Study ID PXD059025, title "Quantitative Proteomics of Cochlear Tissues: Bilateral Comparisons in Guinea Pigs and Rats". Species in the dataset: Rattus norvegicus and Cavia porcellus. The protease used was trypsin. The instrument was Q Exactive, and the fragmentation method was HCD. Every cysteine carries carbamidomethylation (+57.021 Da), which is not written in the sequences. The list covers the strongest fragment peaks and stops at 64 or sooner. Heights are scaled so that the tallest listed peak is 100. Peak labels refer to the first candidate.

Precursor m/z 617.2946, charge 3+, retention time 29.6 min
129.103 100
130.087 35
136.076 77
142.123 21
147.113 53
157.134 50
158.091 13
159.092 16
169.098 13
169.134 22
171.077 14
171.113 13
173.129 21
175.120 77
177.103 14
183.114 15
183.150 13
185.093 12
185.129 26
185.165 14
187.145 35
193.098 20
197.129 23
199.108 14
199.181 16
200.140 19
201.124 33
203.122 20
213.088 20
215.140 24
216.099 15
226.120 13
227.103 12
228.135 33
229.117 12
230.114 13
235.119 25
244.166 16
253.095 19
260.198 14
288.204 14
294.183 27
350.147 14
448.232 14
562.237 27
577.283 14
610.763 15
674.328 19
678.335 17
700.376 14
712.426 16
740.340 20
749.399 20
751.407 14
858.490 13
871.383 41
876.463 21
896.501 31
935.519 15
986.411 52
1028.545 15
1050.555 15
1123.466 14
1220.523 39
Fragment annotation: 136.076 [imm. Y]; 158.091 [y1-17]; 175.120 [y1]; 187.145 [a2]; 197.129 [b2-18]; 215.140 [b2]; 288.204 [y2]; 350.147 [internal PHD]; 448.232 [y3]; 562.237 [y8^2]; 577.283 [y4]; 610.763 [y9^2]; 740.340 [y5]; 871.383 [y6]; 986.411 [y7]; 1123.466 [y8]; 1220.523 [y9]
Best match: LTQSSLPHDMYECLR [near certain]
Modified residues: only the fixed ones | Chemical formula: C78H124N22O26S2 | Calculated monoisotopic mass: 1848.8499 Da | Bond coverage: 10 of 14 | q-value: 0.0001 | Neutral mass: 1848.862 Da | Order taken from the database: L1-T2, Q3-L6